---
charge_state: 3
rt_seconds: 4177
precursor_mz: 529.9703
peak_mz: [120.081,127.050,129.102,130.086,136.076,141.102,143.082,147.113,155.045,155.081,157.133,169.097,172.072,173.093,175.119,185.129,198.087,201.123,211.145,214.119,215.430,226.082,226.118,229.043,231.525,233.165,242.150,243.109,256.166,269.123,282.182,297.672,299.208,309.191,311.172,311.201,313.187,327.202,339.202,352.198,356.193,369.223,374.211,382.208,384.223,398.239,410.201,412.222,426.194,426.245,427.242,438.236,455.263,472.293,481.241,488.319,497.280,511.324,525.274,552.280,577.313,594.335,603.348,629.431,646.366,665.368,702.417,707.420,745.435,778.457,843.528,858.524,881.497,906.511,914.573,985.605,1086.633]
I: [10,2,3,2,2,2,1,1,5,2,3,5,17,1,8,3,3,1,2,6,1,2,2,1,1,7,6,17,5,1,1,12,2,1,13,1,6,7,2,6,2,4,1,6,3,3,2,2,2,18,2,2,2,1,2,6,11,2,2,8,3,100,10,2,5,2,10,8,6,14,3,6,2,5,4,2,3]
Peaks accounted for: 175.12: y_1 +R, 369.22: y_3 +PP, 426.25: y_4 +G, 497.28: y_5 +A, 594.34: y_6 +P, 297.67: y_6²⁺, 707.42: y_7 +L, 778.46: y_8 +A, 906.51: y_9 +Q, 172.07: b_2 +GN, 243.11: b_3 +A, 356.19: b_4 +L, 352.20: y_3-NH3, 577.31: y_6-NH3, 155.05: b_2-NH3, 226.08: b_3-NH3, 410.20: b_5-NH3, 481.24: b_6-NH3, 552.28: b_7-NH3, 665.37: b_8-NH3, 141.10: PA-CO internal, 143.08: AA internal, 155.08: GP internal, 157.13: AL-CO internal, 169.10: PA internal, 185.13: AL internal, 211.15: LP internal, 214.12: AAA internal, 226.12: PAG internal, 242.15: LQ internal, 256.17: ALA internal, 282.18: ALP internal, 313.19: ALQ internal, 327.20: ALAA internal, 339.20: LPAG internal, 384.22: AALQ internal, 427.24: y_4 isotope
What it could be:
1. GNALAAALQALPAGPPR - very high, 99%
Modified residues: none | Molecular formula: C70H118N22O20 | Calculated monoisotopic mass: 1586.8893 Da | Error: -0.1 ppm | Intensity explained: 69% | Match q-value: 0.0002 | Taxon: Mycobacterium tuberculosis | Neutral mass: 1586.889 Da | Stretches of unproven order: G1-N2, A5-L8

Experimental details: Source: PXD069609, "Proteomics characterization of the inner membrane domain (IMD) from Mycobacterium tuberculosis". The material is from Mycobacterium tuberculosis TBR27. Sample details: material: inner membrane domain fraction; medium: Middlebrook 7H9 with OADC. The proteins had been digested by trypsin. Acquisition was done on Q Exactive.